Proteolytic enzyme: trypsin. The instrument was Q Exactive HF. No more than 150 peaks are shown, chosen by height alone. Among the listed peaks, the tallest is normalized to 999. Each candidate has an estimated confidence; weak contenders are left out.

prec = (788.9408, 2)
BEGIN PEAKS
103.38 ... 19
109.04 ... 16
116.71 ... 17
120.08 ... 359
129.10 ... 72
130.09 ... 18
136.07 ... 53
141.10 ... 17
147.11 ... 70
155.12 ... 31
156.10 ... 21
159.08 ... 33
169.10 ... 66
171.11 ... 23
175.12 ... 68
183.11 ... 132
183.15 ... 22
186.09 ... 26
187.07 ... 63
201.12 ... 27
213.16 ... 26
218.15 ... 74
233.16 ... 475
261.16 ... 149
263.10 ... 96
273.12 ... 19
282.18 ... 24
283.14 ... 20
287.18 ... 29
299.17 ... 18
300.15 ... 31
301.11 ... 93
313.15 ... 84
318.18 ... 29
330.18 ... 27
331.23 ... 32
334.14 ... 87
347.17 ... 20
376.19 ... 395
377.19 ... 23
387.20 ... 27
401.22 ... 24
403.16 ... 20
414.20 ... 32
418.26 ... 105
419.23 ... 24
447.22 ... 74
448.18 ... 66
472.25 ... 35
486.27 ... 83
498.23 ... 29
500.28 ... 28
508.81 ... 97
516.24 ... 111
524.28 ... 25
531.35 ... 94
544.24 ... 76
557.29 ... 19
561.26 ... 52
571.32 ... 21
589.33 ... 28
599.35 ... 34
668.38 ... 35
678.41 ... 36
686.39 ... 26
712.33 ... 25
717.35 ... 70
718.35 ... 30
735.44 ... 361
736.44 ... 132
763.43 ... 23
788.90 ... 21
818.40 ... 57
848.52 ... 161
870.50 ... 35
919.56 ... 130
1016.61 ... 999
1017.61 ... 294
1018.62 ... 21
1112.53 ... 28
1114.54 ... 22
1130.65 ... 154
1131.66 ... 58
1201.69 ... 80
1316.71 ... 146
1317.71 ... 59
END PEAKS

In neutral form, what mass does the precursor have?
Result 1575.867 Da; calc: (m/z − 1.00728) × 2.

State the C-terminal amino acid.
Lysine, written K.

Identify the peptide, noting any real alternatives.
LFDANPAIGFLSLAK
Estimated probability: 0.99

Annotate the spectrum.
immonium F (120.08); y1-H2O+ (129.10); y1-NH3+ (130.09); internal PA-CO (141.10); y1+ (147.11); internal DA-CO (159.08); internal PA (169.10); internal IG (171.11); internal AN (186.09); internal DA (187.07); y2-NH3+ (201.12); y2+ (218.15); a2+ (233.16); b2+ (261.16); internal FD (263.10); internal PAI (282.18); internal ANP (283.14); internal DAN (301.11); internal IGF (318.18); y3+ (331.23); internal FDA (334.14); b3+ (376.19); b3+ M+1 (377.19); y4+ (418.26); a4+ (419.23); b4+ (447.22); internal FDAN (448.18); internal PAIGF (486.27); y10++ (508.81); y5+ (531.35); b5-NH3+ (544.24); b5+ (561.26); internal PAIGFL (599.35); y6+ (678.41); b7-NH3+ (712.33); y7+ (735.44); y7+ M+1 (736.44); y8+ (848.52); y9+ (919.56); y10+ (1016.61); y10+ M+1 (1017.61); y10+ M+2 (1018.62); y11+ (1130.65); y11+ M+1 (1131.66); y12+ (1201.69); y13+ (1316.71); y13+ M+1 (1317.71)

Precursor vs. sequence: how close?
Referenced to the computed m/z of 788.9403, the error is +0.6 ppm.

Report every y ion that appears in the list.
y1, y2, y3, y4, y5, y6, y7, y8, y9, y10, y11, y12 and y13.

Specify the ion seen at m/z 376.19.
The peak at m/z 376.19 is the ion b3+, which here means the first 3 residues (LFD), charge 1+.

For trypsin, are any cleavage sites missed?
None.